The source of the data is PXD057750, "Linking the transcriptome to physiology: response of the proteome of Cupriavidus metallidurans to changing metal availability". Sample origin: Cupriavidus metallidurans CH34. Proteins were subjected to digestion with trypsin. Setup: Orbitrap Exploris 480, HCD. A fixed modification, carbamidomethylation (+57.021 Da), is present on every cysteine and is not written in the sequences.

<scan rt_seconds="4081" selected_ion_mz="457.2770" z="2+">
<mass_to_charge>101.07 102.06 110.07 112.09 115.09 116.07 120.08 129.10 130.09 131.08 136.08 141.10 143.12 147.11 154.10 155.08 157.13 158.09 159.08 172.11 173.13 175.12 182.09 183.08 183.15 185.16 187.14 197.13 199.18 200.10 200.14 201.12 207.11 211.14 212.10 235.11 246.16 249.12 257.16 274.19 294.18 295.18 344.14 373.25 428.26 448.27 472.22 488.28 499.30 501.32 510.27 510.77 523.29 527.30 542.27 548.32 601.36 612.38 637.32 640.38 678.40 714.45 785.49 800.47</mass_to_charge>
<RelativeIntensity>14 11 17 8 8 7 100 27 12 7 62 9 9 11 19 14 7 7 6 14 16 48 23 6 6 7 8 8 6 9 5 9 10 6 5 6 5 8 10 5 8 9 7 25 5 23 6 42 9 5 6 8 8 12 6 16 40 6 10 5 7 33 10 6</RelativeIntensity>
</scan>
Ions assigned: 101.07 -> a1, 112.09 -> Imm-R-NH3, 158.09 -> y1-NH3, 172.11 -> a2, 175.12 -> y1, 182.09 -> b2-H2O, 183.08 -> b2-NH3, 200.10 -> b2, 257.16 -> y2-NH3, 274.19 -> y2, 295.18 -> b3-H2O, 373.25 -> y3, 448.27 -> prec-H2O²⁺, 488.28 -> y4, 523.29 -> b5-H2O, 601.36 -> y5, 714.45 -> y6, 785.49 -> y7
Top hit: QALLDVVR
How sure: very high
Chemical formula: C40H72N12O12 | Theoretical neutral mass: 912.5393 Da | Matched intensity: 38% | Bond coverage: 7 of 7 | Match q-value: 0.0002 | Protein: UTP--glucose-1-phosphate uridylyltransferase (galU, Q1LK18) | Location: 85-92 | Neutral mass: 912.539 Da | Order not fixed by the main ion series: none